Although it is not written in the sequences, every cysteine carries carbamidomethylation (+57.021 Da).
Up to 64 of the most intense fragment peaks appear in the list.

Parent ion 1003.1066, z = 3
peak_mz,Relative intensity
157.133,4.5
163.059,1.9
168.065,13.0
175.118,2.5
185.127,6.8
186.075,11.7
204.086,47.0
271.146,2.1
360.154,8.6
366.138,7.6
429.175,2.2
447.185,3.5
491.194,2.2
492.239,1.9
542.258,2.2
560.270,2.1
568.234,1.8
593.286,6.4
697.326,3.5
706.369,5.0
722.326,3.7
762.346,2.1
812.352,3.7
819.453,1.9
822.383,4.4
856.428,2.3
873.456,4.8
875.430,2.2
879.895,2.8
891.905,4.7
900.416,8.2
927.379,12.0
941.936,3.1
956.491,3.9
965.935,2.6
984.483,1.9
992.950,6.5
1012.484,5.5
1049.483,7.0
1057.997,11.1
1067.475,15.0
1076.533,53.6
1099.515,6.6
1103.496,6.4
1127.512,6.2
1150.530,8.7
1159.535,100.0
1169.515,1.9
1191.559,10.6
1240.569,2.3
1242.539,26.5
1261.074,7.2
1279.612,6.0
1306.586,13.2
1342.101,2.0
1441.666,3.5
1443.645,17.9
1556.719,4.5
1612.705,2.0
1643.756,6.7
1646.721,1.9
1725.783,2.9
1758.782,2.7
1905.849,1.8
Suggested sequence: ALMPFDSLHDDPCLLTN[+892.3172]R, 0.90
Modifications: an N-glycan of composition HexNAc2Hex3 on N17 | Chemical formula: C125H199N27O54S2 | Monoisotopic mass: 3006.3097 Da | Explained intensity: 58% | Cleavages seen: 10 of 17 | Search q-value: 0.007 | Taxon: Mus musculus | Measured neutral mass: 3006.298 Da | Order taken from the database: A1-L2, P4-S7, P12-L14, T16-N17
Matched peaks: 157.133 is a2+; 168.065 is HexNAc-2H2O oxonium; 175.118 is y1+; 185.127 is b2+; 186.075 is HexNAc-H2O oxonium; 204.086 is HexNAc oxonium; 360.154 is internal-PFD; 366.138 is HexHexNAc oxonium; 447.185 is internal-PFDS; 491.194 is internal-MPFD; 560.270 is internal-PFDSL; 697.326 is internal-PFDSLH; 762.346 is b7+; 856.428 is y7-NH3+; 873.456 is y7+; 875.430 is b8+; 891.905 is y15-NH3++; 900.416 is y15++; 965.935 is y16++; 1012.484 is b9+; 1057.997 is Y0++; 1099.515 is a10+; 1127.512 is b10+; 1159.535 is Y1++; 1240.569 is y10+; 1242.539 is b11+; 1261.074 is Y2++; 1342.101 is Y3++; 1612.705 is b14+; 1725.783 is b15+

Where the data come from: Taxon: Mus musculus. Sample details: material: neutrophils; treatment: fMLP; bait GST-Rac1-G15A; extract: GST-Rac1-G15A pull-down, high-pH reversed-phase fractions. The proteins underwent trypsin digestion. Acquired on Orbitrap Fusion Lumos with HCD.